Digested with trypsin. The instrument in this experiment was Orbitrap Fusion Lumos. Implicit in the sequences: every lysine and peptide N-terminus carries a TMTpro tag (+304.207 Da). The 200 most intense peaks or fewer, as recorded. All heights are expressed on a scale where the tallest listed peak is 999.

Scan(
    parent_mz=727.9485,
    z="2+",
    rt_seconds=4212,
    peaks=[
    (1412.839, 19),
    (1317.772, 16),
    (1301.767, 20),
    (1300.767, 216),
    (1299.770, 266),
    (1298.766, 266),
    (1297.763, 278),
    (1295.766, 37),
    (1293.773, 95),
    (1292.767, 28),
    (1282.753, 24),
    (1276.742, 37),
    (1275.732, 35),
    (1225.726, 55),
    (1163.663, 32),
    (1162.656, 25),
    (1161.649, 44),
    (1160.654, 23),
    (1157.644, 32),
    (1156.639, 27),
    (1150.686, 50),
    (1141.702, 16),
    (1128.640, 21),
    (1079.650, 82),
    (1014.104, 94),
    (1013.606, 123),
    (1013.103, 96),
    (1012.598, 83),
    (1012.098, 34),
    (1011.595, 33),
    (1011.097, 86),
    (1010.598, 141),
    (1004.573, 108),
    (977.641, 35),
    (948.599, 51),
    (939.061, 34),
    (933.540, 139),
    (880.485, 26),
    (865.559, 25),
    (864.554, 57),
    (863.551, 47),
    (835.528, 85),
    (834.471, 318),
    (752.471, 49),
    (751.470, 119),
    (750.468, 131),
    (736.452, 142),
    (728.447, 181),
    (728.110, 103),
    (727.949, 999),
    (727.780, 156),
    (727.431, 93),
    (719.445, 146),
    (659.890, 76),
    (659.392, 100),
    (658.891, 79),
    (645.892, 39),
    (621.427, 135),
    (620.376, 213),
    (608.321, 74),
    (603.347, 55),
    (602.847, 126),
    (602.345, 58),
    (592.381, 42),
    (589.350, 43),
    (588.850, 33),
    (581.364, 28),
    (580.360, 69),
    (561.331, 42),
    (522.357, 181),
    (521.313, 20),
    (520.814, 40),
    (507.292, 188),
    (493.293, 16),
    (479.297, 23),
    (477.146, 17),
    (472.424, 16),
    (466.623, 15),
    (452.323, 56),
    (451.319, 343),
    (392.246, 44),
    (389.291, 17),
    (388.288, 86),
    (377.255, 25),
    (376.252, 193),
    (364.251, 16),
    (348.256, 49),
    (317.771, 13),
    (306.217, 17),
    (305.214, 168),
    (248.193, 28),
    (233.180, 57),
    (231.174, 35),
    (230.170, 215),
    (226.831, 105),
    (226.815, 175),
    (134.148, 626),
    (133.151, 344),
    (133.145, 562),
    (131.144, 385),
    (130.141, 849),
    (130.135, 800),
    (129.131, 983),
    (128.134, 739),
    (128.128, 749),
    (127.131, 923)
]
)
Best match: AMLVDVAK, probability 0.99
Molecular formula: C53[13C]14H117N11[15N]4O17S
Theoretical neutral mass: 1453.8824 Da
Backbone bonds with an ion: 7 of 7
Precursor neutral mass: 1453.882 Da
Order not fixed by the main ion series: none
Peak annotations: 127.13 tag reporter | 128.13 tag reporter | 128.13 tag reporter | 129.13 tag reporter | 130.14 tag reporter | 130.14 tag reporter | 131.14 tag reporter | 133.15 tag reporter | 133.15 tag reporter | 134.15 tag reporter | 305.21 cleaved tag | 306.22 cleaved tag 13C | 348.26 a1 | 376.25 b1 | 377.26 b1 13C | 451.32 y1 | 452.32 y1 13C | 479.30 a2 | 507.29 b2 | 522.36 y2 | 592.38 a3 | 620.38 b3 | 621.43 y3 | 719.45 b4 | 727.95 precursor++ | 728.45 precursor++ 13C | 736.45 y4 | 834.47 b5 | 835.53 y5 | 933.54 b6 | 948.60 y6 | 1004.57 b7 | 1079.65 y7